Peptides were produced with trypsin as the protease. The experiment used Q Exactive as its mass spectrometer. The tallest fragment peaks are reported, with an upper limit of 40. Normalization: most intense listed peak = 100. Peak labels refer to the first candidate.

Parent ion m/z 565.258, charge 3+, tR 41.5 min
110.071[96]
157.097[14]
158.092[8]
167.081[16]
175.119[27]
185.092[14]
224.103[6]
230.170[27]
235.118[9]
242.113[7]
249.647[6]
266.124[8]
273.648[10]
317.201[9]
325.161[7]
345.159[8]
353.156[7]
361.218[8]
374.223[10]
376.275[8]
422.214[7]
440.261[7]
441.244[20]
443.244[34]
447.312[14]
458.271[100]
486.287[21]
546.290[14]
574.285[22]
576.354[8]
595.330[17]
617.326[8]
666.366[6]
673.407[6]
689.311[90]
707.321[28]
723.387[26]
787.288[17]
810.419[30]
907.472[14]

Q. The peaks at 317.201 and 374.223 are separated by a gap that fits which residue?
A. The match is glycine (G): gap 57.022, residue mass 57.021.

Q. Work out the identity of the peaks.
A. 175.119 is y1, 361.218 is y3, 458.271 is y4, 595.330 is y5, 666.366 is y6, 723.387 is y7, 810.419 is y8, 907.472 is y9, 317.201 is b1, 374.223 is b2, 787.288 is b5, 158.092 is y1-NH3, 440.261 is y4-H2O, 441.244 is y4-NH3, 443.244 is b3-H3PO4, 574.285 is b4-H3PO4, 689.311 is b5-H3PO4, 157.097 is int PS-CO, 167.081 is int PS-H2O, 185.092 is int PS, 224.103 is int PSG-H2O, 235.118 is int HP, 242.113 is int PSG, 266.124 is int GAH, 353.156 is int SGAH, 110.071 is Imm-H, 230.170 is whole tag

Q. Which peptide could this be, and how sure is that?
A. (+229.16)-SGS(+79.97)MDPSGAHPSVR
Assignment confidence: 0.99

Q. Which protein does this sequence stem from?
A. KH domain-containing, RNA-binding, signal transduction-associated protein 1 (KHDRBS1, Q07666), residues 18 to 31.